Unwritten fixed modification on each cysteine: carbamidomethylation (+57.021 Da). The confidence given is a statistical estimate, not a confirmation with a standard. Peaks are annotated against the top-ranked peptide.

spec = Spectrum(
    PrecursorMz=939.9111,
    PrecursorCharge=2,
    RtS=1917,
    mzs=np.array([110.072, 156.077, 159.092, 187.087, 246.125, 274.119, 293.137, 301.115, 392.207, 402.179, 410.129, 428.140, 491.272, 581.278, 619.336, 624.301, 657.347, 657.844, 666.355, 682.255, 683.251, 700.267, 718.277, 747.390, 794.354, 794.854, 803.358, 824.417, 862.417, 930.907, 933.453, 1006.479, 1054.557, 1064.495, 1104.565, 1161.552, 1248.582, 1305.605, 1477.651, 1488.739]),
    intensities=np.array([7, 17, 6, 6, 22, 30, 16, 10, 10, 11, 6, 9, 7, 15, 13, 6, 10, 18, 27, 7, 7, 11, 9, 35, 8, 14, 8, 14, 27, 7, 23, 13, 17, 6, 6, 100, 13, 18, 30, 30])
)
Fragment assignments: imm H 110.07, y1 156.08, imm W 159.09, a2 246.13, b2 274.12, y2 293.14, int QGD 301.12, y3 392.21, b3 402.18, y4 491.27, y12(2+) 581.28, y6 619.34, b7-H2O 700.27, b7 718.28, y8 747.39, y17-H2O(2+) 794.35, y17-NH3(2+) 794.85, y17(2+) 803.36, y9 862.42, p-H2O(2+) 930.91, y10 933.45, y11 1064.50, y12 1161.55, y13 1248.58, y14 1305.61, y16 1477.65
Call: SWQGDGSPMAN(deam)GAGAVVHH, 99%
Modified residues: deamidation on N11
Error: -2.0 ppm
Intensity explained: 73%
Protein match: Epsin-3 (EPN3, Q9H201)
Residues: 258-276
Species: Homo sapiens
Neutral mass: 1877.808 Da

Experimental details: Species of origin: Homo sapiens. Fragmentation mode: HCD.